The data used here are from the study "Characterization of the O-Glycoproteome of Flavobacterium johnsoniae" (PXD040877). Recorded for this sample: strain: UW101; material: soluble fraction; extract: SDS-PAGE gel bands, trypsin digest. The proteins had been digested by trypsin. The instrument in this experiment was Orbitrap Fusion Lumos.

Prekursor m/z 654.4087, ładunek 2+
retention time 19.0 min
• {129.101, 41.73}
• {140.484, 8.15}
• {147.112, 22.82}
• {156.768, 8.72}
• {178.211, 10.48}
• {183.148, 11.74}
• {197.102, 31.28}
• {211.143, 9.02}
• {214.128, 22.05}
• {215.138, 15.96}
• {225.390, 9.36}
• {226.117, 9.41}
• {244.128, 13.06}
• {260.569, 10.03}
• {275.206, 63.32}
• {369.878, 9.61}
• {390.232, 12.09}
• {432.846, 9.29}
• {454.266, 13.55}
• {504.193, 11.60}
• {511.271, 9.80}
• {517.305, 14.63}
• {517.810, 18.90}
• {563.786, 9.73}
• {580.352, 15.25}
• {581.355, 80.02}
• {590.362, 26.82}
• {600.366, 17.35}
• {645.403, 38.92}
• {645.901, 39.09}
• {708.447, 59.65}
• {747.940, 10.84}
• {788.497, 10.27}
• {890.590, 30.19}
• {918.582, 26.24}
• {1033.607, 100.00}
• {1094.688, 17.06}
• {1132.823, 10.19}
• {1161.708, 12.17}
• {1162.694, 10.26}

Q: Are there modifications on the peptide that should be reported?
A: No modifications to list.

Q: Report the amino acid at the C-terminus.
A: That is lysine (K).

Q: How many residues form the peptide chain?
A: Its length is 12 residues.

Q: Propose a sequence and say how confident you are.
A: GRPGVIKPIDKK (confidence 99%)

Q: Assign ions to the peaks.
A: {"1033.607": "b10", "581.355": "b11^2", "275.206": "y2", "708.447": "b7", "129.101": "y1-H2O", "645.901": "prec-H2O^2 isotope", "645.403": "prec-H2O^2", "197.102": "b2-NH3", "890.590": "a9", "918.582": "b9", "147.112": "y1", "214.128": "b2", "517.810": "b10^2 isotope", "600.366": "y5", "1094.688": "y10", "580.352": "b6", "517.305": "b10^2", "454.266": "internal KPID", "244.128": "internal DK", "1161.708": "b11", "390.232": "y3", "183.148": "internal PI-CO", "211.143": "internal PI"}

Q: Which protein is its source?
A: Signal peptidase I (Fjoh_0206, A5FNI1), residues 237 to 248.

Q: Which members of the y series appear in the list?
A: y1, y2, y3, y5 and y10.